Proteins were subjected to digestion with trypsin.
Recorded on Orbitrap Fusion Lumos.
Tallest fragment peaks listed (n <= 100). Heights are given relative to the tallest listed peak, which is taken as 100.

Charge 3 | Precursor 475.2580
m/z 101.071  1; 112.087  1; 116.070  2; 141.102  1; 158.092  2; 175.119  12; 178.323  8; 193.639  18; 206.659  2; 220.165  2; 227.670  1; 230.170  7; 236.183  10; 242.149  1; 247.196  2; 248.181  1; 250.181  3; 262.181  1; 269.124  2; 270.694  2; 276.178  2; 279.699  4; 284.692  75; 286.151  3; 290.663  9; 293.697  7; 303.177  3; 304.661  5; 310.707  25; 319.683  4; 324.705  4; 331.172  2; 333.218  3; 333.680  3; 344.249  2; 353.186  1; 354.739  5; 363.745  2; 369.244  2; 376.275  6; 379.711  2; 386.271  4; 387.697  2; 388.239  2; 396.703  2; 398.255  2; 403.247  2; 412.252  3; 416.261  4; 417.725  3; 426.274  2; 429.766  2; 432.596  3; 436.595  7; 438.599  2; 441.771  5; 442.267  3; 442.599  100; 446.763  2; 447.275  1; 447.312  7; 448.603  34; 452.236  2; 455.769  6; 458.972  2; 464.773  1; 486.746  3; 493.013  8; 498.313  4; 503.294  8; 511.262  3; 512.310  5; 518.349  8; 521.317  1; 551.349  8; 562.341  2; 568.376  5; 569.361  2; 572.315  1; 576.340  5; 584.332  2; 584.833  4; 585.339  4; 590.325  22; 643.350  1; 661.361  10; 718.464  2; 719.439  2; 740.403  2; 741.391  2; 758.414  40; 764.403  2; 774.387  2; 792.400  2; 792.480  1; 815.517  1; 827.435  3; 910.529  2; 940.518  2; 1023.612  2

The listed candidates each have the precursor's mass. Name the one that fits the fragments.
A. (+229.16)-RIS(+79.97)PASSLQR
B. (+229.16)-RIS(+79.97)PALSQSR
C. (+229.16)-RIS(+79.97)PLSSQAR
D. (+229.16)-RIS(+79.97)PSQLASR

Final answer: A, (+229.16)-RIS(+79.97)PASSLQR.

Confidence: 0.99
Marked peaks: 101.071 is imm Q, 112.087 is imm R-NH3, 158.092 is y(1)-NH3+, 175.119 is y(1)+, 193.639 is b(1)++, 230.170 is cleaved tag, 242.149 is internal-LQ, 250.181 is b(2)++, 284.692 is b(3)-H3PO4++, 286.151 is y(2)-NH3+, 303.177 is y(2)+, 333.218 is b(4)-H3PO4++, 333.680 is b(3)++, 379.711 is y(7)++, 386.271 is b(1)+, 412.252 is b(6)-H3PO4++, 416.261 is y(3)+, 417.725 is b(5)++, 442.599 is p-H3PO4+++, 452.236 is b(6)-H2O++, 455.769 is b(7)-H3PO4++, 503.294 is y(4)+, 512.310 is b(8)-H3PO4++, 568.376 is b(3)-H3PO4+, 572.315 is y(5)-H2O+, 576.340 is b(9)-H3PO4++, 590.325 is y(5)+, 643.350 is y(6)-H2O+, 661.361 is y(6)+, 740.403 is y(7)-H2O+, 741.391 is y(7)-NH3+, 758.414 is y(7)+, 827.435 is y(8)-H3PO4+, 910.529 is b(7)-H3PO4+, 940.518 is y(9)-H3PO4+, 1023.612 is b(8)-H3PO4+